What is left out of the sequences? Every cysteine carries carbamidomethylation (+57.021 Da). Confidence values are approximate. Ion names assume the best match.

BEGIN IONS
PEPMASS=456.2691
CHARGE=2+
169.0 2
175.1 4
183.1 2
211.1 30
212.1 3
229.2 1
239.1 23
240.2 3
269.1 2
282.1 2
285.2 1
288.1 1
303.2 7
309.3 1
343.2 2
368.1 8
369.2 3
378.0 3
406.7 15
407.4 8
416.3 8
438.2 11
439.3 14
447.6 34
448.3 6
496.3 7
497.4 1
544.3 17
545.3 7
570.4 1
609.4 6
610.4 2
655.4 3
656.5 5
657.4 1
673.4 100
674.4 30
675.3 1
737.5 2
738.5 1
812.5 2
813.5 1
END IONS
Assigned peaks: -
Likeliest peptide: unidentified

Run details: Source species: Homo sapiens. Sample details: strain: MCF-7; material: cells; extract: immunoprecipitate, in-gel trypsin digest. Enzyme: trypsin. MS2 resolution: low (0.5 m/z tolerance).